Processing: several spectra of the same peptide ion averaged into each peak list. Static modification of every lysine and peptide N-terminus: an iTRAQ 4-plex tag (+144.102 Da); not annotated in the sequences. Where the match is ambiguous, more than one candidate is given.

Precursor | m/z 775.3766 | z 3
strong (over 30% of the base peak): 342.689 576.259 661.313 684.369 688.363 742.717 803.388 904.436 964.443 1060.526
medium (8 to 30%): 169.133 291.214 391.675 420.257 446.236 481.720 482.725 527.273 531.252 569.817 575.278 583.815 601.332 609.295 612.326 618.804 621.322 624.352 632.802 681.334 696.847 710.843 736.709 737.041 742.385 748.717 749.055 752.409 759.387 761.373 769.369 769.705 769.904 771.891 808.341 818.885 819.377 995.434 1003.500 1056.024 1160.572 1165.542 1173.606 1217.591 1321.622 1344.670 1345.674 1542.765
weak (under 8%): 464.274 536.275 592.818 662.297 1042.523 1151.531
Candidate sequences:
1. YRHT[+79.9663]PTGNLGVTDLESSPR	99%
Formula: C93[13C]3H155N29[15N]O35P
Theoretical neutral mass: 2323.1080 Da
Matched intensity: 67%
Bond coverage: 12 of 18
Source protein: Serine/threonine-protein kinase VRK2 (Vrk2, Q8BN21)
Position in protein: 446-464
Protein's organism: Mus musculus
Peak annotations:
ion	m/z
b4-H3PO4(2+)	342.689
b4(2+)	391.675
y4	446.236
b2	464.274
b6-H2O(2+)	481.720
b8-H3PO4(2+)	527.273
y5	575.278
b8(2+)	576.259
b9-H3PO4(2+)	583.815
b3	601.332
b10-H3PO4(2+)	612.326
b9(2+)	632.802
b10(2+)	661.313
b4-H3PO4	684.369
y6	688.363
b11(2+)	710.843
p-H3PO4(3+)	742.717
b12(2+)	761.373
p-H2O(3+)	769.369
p-NH3(3+)	769.705
b13-H3PO4(2+)	769.904
y15(2+)	771.891
y7	803.388
b13(2+)	818.885
b13(2+) M+1	819.377
y8	904.436
y9	1003.500
y10-H2O	1042.523
y10	1060.526
y11	1173.606
b10	1321.622
y13	1344.670
y13 M+1	1345.674
y15	1542.765

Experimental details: The sample analysed here came from Mus musculus. Fragment ions were generated by HCD.